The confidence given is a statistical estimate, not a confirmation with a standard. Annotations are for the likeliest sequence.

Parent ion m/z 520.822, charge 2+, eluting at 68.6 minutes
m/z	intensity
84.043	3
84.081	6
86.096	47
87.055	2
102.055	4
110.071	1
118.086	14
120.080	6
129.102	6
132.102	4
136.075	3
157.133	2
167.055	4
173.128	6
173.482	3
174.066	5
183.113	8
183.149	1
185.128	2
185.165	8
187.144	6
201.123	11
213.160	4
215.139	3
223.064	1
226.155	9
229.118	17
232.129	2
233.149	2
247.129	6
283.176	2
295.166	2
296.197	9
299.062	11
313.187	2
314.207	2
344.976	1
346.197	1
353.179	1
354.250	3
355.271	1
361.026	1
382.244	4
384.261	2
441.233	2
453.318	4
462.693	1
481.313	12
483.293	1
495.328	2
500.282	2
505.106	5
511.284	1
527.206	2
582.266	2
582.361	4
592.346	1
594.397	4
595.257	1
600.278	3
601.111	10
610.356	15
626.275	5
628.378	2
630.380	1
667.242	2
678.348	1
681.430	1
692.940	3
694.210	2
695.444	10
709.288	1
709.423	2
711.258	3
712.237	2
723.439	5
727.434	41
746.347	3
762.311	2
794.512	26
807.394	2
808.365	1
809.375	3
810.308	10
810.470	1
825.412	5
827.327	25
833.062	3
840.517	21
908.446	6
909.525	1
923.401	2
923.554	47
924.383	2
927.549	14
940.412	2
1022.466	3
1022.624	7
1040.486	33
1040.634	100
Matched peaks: {"y1 +V": 118.086, "y2 +E": 247.129, "y3 +V": 346.197, "y6 +KGV": 630.380, "y7 +P": 727.434, "y8 +L": 840.517, "y9 +S": 927.549, "b2 +IS": 201.123, "b3 +L": 314.207, "b7": 695.444, "b8 +V": 794.512, "b9 +E": 923.554, "y2-H2O": 229.118, "y7-H2O": 709.423, "b2-H2O": 183.113, "b3-H2O": 296.197, "a2": 173.128, "parent": 1040.634, "internal PKG": 283.176, "internal PKGV": 382.244, "internal KGVV": 384.261, "internal PKGVV": 481.313, "internal PKGVVE": 610.356, "Imm-E-H2O": 84.043, "Imm-K-NH3": 84.081, "Imm-L/I": 86.096, "Imm-E": 102.055}
Candidates, best first: {"ISLPKGVVEV": 0.99}
Mods: none; Protein match: Serpin H1 (SERPINH1, P50454); Location: 304-313; Observed mass: 1039.629 Da; Residues the ladder does not order: K5-V7

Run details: The origin of the sample is Homo sapiens. The sample: run type: fraction series; strain: SK-N-MC expressing HLA-A*02:01; material: cells; health: Ewing sarcoma; treatment: untreated; extract: HLA class I peptides (bb7.2 immunoprecipitation); fraction: 3. No digest: the peptides were measured without adding a protease. MS instrument: Orbitrap Fusion.